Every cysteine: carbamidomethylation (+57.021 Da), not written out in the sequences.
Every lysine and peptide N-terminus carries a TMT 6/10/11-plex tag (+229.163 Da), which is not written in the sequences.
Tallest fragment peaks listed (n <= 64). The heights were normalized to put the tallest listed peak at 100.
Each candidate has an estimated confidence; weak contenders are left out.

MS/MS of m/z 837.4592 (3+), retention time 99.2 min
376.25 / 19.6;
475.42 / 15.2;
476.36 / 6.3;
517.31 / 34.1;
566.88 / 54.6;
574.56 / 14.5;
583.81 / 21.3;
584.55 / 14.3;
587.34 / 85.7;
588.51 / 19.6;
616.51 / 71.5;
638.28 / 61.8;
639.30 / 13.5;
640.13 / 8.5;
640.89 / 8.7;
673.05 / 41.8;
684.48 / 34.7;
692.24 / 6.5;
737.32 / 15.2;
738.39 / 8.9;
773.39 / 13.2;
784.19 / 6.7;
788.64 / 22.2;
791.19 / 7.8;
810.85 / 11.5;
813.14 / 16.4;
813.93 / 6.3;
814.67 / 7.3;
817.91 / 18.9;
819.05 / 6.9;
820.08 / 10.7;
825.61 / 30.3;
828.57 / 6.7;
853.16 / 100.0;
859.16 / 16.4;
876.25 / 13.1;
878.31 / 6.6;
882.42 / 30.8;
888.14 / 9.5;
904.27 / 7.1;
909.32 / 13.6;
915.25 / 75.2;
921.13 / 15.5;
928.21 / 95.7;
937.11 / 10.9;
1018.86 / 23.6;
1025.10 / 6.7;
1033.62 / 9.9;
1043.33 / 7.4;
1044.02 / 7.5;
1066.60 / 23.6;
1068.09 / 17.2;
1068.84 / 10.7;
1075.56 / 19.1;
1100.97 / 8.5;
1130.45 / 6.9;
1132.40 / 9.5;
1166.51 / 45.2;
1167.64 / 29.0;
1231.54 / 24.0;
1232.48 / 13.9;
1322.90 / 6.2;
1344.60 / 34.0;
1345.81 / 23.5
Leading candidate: PAS(ph)PASNVVVLPSGSTVYVK (prob. 80%); or PASPAS(ph)NVVVLPSGSTVYVK (prob. 20%)
These differ only in where the modification sits.
Organism: Homo sapiens; Measured neutral mass: 2509.356 Da
Fragment matches (best match):
376.25 y1 +K
638.28 y3 +YV
737.32 y4 +V
1166.51 y9
583.81 y9++
517.31 b8++
1132.40 b9 +V
1231.54 b10 +V
616.51 b10++
1344.60 b11 +L
673.05 b11++
937.11 b17++
1068.09 b19++ +YV
1044.02 y19-H3PO4++
878.31 b16-H2O++
888.14 b17-H3PO4++
1018.86 b18++ or b19-H3PO4++
639.30 y3 13C
738.39 y4 13C
1167.64 y9 13C
1232.48 b10 13C

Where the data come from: The sample under study is from Homo sapiens. Sample conditions: strain: HEK293T; material: cells; extract: phosphopeptide enrichment (Fe-NTA); fraction: 1. The peptides result from digestion with trypsin. Mass spectrometer Orbitrap Fusion Lumos, fragmentation CID. MS2 resolution: low (0.5 m/z tolerance).